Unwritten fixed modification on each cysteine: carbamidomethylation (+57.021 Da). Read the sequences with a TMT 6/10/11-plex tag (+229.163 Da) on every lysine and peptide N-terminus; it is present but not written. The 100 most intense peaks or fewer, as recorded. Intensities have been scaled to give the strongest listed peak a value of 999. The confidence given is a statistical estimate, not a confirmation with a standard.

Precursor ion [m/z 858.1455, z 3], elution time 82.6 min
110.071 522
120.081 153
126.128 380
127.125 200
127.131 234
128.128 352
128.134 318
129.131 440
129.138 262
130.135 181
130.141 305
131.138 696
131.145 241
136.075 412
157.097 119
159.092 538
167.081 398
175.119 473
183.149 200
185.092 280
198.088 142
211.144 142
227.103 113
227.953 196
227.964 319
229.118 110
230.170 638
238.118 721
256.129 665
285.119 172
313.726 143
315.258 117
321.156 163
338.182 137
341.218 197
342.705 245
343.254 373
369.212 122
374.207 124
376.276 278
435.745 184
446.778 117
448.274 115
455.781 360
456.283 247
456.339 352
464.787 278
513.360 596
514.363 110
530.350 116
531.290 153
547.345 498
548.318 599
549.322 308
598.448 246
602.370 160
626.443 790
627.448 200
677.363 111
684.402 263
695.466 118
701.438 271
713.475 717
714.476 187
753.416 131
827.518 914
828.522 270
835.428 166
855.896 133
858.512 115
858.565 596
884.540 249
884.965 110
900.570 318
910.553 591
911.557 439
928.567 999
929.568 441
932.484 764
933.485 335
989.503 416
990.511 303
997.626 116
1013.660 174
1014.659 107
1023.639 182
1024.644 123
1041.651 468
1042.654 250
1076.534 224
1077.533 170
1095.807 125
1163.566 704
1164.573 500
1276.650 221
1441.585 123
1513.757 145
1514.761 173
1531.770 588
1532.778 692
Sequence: LIGLSNTIPSAISSGPGTEPIYR
Probability: 0.99
PTMs: only the fixed ones
Chemical formula: C112[13C]4H191N28[15N]O36
Monoisotopic mass: 2571.4111 Da
Matched intensity: 77%
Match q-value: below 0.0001
Source protein: Not1, isoform H (Not1, A0A0B4LEZ3)
Residues: 1081-1103
Species: Drosophila melanogaster
Measured neutral mass: 2571.415 Da
Assignments: [(126.128, "tag reporter"), (127.125, "tag reporter"), (127.131, "tag reporter"), (128.128, "tag reporter"), (128.134, "tag reporter"), (129.131, "tag reporter"), (129.138, "tag reporter"), (130.135, "tag reporter"), (130.141, "tag reporter"), (131.138, "tag reporter"), (131.145, "tag reporter"), (136.075, "Imm-Y"), (157.097, "int. PS-CO"), (167.081, "int. PS-H2O"), (175.119, "y1"), (183.149, "int. IP-CO"), (185.092, "int. PS"), (211.144, "int. IP"), (227.103, "int. EP"), (230.170, "whole tag"), (238.118, "int. PSA-H2O"), (256.129, "int. PSA"), (315.258, "a1"), (321.156, "y2-NH3"), (338.182, "y2"), (343.254, "b1"), (369.212, "int. IPSA"), (374.207, "int. PIY"), (456.339, "b2"), (513.360, "b3"), (514.363, "b3 13C"), (531.290, "y4-NH3"), (548.318, "y4"), (549.322, "y4 13C"), (598.448, "a4"), (626.443, "b4"), (627.448, "b4 13C"), (677.363, "y5"), (695.466, "b5-H2O"), (713.475, "b5"), (714.476, "b5 13C"), (827.518, "b6"), (828.522, "b6 13C"), (835.428, "y7"), (900.570, "a7"), (910.553, "b7-H2O"), (911.557, "b7-H2O 13C"), (928.567, "b7"), (929.568, "b7 13C"), (932.484, "y8"), (933.485, "y8 13C"), (989.503, "y9"), (990.511, "y9 13C"), (1013.660, "a8"), (1014.659, "a8 13C"), (1023.639, "b8-H2O"), (1024.644, "b8-H2O 13C"), (1041.651, "b8"), (1042.654, "b8 13C"), (1076.534, "y10"), (1077.533, "y10 13C"), (1163.566, "y11"), (1164.573, "y11 13C"), (1276.650, "y12"), (1513.757, "y15-H2O"), (1514.761, "y15-H2O 13C"), (1531.770, "y15"), (1532.778, "y15 13C")]

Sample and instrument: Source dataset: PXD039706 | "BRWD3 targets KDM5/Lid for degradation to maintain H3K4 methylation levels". The origin of the sample is Drosophila melanogaster. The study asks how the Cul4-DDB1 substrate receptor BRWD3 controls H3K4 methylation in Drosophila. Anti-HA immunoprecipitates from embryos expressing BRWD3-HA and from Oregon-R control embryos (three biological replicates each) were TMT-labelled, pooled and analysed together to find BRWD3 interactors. 18-24 h embryos lysed in NP40 buffer; anti-HA magnetic bead IP; methanol/chloroform precipitation, trypsin digestion, TMT10plex labelling, pooled; MudPIT (C18/SCX) nanoLC-MS/MS with data-dependent HCD on Orbitrap. Experimental condition: material: embryos; time: 18-24 h after egg laying; extract: anti-HA immunoprecipitation; mixed conditions: BRWD3-HA IP and Oregon-R control IP, 3 replicates each. Digestion was done with trypsin. Instrument used: Orbitrap Fusion. Fragmentation used: HCD.